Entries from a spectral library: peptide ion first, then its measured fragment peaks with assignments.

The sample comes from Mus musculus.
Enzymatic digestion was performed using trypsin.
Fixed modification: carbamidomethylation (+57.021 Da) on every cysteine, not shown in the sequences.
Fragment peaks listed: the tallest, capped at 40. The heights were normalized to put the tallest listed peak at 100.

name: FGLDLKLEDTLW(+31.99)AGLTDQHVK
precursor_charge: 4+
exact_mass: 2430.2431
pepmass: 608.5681
m_z: [103.054, 110.072, 120.081, 129.102, 130.086, 136.075, 143.118, 146.060, 147.113, 171.113, 174.055, 177.102, 187.144, 191.081, 202.049, 205.097, 246.180, 286.139, 364.191, 383.239, 433.207, 482.199, 494.273, 511.300, 566.794, 581.265, 587.302, 626.325, 727.372, 751.367, 840.457, 897.478, 928.499, 968.513, 985.523, 1031.539, 1098.604, 1132.587, 1169.558, 1186.577]
I: [4, 5, 100, 15, 5, 3, 8, 10, 6, 3, 32, 8, 3, 4, 8, 13, 4, 5, 6, 6, 6, 6, 4, 7, 4, 6, 3, 10, 34, 3, 6, 21, 4, 16, 5, 3, 3, 6, 4, 5]
ion: [null, "imm. H", "imm. F", "y1-H2O", "y1-NH3", null, "internal GL-CO", null, "y1", "internal GL", null, "a2", null, null, null, "b2", "y2", "internal GLD", "y6++", "y3", "b4", "internal TDQH", "y4-NH3", "y4", "b10++", null, null, "y5", "y6", null, "y7", "y8", null, "y9", null, "b9", null, "b10", "y10-NH3", "y10"]
Certainty: good

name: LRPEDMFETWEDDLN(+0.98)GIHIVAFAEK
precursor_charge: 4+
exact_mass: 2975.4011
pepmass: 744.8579
m_z: [102.055, 110.071, 120.081, 129.102, 130.065, 130.086, 132.081, 147.113, 159.092, 253.165, 258.145, 260.139, 270.193, 288.135, 347.193, 360.103, 457.757, 494.258, 542.811, 565.300, 600.324, 611.314, 656.866, 664.366, 714.380, 742.355, 771.894, 777.451, 827.408, 836.414, 861.426, 889.423, 914.509, 929.454, 990.474, 1018.465, 1084.620, 1101.500, 1119.513, 1199.641]
I: [18, 12, 73, 17, 21, 14, 13, 19, 100, 17, 11, 18, 12, 18, 15, 12, 14, 11, 14, 20, 40, 40, 25, 26, 16, 57, 37, 14, 19, 34, 13, 39, 26, 13, 13, 52, 11, 28, 36, 30]
ion: ["imm. E", "imm. H", "imm. F", "y1-H2O", null, "y1-NH3", null, "y1", "imm. W", "b2-NH3", "y2-H2O", "internal TW-CO", "b2", "internal TW", "y3", "internal EDD", "y8++", "y4", "y10++", "y5", "y11++", "b5", "y12++", "y6", "y13++", "b6", "y14++", "y7", "y15-H2O++", "y15++", "a7", "b7", "y8", "y16++", "a8", "b8", "y10", "b9-H2O", "b9", "y11"]
Certainty: firm

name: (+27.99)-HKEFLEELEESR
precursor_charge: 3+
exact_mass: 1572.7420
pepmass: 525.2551
m_z: [102.055, 110.072, 120.081, 129.102, 136.076, 147.112, 158.092, 166.061, 170.060, 175.120, 215.139, 241.082, 243.133, 262.151, 314.185, 319.174, 328.181, 391.192, 392.704, 412.303, 420.243, 423.199, 440.297, 458.270, 494.297, 502.224, 520.235, 534.232, 570.266, 573.298, 607.379, 633.320, 681.306, 683.345, 744.349, 762.359, 789.444, 812.390, 873.397, 891.405]
I: [34, 33, 88, 37, 25, 19, 16, 11, 30, 25, 17, 13, 12, 55, 10, 12, 38, 33, 10, 13, 10, 12, 17, 13, 23, 17, 100, 14, 12, 19, 18, 67, 18, 11, 17, 35, 19, 13, 11, 20]
ion: ["imm. E", "imm. H", "imm. F", null, null, null, "y1-NH3", "b1", null, "y1", "internal LE-CO", null, "internal LE", "y2", null, null, null, "y3", null, null, null, "b3", null, null, null, "y4-H2O", "y4", null, "b4", null, null, "y5", null, "b5", "y6-H2O", "y6", null, "b6", "y7-H2O", "y7"]
Certainty: good